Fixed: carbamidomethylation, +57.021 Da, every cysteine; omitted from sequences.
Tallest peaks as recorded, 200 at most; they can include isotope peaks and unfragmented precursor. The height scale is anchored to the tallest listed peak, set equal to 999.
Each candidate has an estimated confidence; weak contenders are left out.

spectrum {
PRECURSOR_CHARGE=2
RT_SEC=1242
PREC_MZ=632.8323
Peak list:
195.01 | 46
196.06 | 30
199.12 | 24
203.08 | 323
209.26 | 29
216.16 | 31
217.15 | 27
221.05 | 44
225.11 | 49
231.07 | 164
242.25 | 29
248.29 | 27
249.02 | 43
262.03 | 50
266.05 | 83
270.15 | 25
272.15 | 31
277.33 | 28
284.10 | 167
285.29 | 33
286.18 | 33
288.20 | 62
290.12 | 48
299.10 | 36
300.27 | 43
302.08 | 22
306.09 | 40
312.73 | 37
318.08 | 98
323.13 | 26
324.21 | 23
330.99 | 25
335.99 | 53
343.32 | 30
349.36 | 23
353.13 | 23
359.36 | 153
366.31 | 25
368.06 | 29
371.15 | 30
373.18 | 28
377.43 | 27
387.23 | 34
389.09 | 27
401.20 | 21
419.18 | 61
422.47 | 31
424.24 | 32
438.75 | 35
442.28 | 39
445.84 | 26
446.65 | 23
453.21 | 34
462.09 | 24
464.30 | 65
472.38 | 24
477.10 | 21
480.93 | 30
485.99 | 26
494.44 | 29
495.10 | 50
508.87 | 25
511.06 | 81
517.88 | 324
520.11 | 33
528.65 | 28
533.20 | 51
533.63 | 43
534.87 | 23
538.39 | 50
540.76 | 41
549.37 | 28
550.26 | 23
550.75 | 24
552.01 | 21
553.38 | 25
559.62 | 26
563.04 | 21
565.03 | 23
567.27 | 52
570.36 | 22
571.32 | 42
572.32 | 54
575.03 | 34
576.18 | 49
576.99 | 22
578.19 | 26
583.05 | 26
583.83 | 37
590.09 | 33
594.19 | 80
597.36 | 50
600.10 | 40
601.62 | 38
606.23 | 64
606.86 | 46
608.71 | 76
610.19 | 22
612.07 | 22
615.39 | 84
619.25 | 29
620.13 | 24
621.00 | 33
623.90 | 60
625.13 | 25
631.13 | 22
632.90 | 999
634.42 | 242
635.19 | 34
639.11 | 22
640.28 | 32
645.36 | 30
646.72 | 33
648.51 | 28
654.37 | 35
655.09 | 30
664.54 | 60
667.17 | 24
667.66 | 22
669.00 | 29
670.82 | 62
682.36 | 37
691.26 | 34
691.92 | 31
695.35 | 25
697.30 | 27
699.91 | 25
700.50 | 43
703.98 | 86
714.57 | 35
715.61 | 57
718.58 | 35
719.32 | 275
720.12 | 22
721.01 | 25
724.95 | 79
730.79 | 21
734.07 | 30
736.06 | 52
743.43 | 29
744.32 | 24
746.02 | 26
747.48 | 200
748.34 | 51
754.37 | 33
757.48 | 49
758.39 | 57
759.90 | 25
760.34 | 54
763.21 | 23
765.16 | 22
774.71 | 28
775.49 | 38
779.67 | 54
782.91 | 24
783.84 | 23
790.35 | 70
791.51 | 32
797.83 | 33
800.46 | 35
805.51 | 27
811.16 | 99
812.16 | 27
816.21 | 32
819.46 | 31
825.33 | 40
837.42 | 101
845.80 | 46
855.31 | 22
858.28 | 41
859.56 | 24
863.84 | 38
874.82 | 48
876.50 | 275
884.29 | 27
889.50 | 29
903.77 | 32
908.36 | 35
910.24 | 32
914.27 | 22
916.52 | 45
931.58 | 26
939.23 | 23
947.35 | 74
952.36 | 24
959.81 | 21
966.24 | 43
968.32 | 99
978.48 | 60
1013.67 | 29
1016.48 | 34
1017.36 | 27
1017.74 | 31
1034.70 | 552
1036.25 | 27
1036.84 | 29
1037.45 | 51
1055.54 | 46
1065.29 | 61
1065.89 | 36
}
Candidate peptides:
* MVSAEITETRK, probability 99%
Mods: none | Elemental formula: C52H93N15O19S | Calculated mass: 1263.6493 Da | Matched intensity: 22% | Protein match: Splicing regulator SDE2 (Sde2, Q8K1J5) | Protein positions: 182-192 | Precursor neutral mass: 1263.650 Da
Peak annotations: 533.20 y4, 747.48 y6, 876.50 y7, 947.35 y8, 1034.70 y9, 517.88 y9^2+, 567.27 y10^2+, 231.07 b2, 318.08 b3, 389.09 b4, 371.15 b4-18, 203.08 a2, 290.12 a3, 623.90 precursor-18^2+, 748.34 y6 isotope

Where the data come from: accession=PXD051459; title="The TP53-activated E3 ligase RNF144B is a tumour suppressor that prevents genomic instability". Material from Mus musculus was analysed. Sample conditions: material: oncogene-expressing (E1A, HRas G12V) mouse embryonic fibroblasts; genotype: Rnf144b knockdown (shRNA); medium: DMEM with 10% FBS. Digest: trypsin. Note that the data were acquired on Orbitrap Eclipse with HCD fragmentation. Expect fragment mass errors of up to 0.5 m/z.